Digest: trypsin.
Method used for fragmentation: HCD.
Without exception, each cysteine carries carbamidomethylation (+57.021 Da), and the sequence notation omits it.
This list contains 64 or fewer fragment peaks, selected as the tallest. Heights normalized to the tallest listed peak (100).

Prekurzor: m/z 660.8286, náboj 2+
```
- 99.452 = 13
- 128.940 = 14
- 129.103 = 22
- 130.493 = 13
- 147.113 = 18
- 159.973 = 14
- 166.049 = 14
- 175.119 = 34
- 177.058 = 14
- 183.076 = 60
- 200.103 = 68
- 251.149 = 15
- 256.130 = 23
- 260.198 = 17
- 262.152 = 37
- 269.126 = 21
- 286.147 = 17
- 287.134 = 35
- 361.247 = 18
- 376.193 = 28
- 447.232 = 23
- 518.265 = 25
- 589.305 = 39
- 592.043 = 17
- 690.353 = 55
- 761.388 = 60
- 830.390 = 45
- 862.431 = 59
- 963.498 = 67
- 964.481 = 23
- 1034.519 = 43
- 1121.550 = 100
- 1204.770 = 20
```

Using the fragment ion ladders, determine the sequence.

Precursor at m/z 660.8286 and 2+, hence neutral mass 1319.643 Da.

We read the y series from the C-terminus, starting from water plus a proton (19.018):
y1 175.119: +156.101 = R
y2 262.152: +87.033 = S
y? 376.193: +114.041 = perhaps N, or G + G
y? 447.232: +71.039 = A
y? 518.265: +71.033 = A
y? 589.305: +71.040 = A
y? 690.353: +101.048 = T
y? 761.388: +71.035 = A
y? 862.431: +101.043 = T
y? 963.498: +101.067 = T
y? 1034.519: +71.021 = A
y? 1121.550: +87.031 = S
Between the last y ion and the whole peptide (MH+): 199.10 = tentatively A + Q, order unknown

b series read N-terminus first; origin at a proton (1.007):
b2 200.103: +199.096 = tentatively A + Q, order unknown
b3 287.134: +87.031 = S

Result: [199.096]SATTATAAA[114.041]SR, incomplete where a mass is shown.

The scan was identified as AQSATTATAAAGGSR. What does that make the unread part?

199.096 Da is AQ, whose residues add up to 199.096.
114.041 Da is GG, whose residues add up to 114.043.
The peptide's calculated mass is 1319.643 Da.

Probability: 99%
Fragment annotation: 175.119 y1, 262.152 y2, 376.193 y4, 447.232 y5, 518.265 y6, 589.305 y7, 690.353 y8, 761.388 y9, 862.431 y10, 963.498 y11, 1034.519 y12, 1121.550 y13, 200.103 b2, 287.134 b3, 286.147 y7-H2O²⁺, 183.076 b2-NH3, 269.126 b3-H2O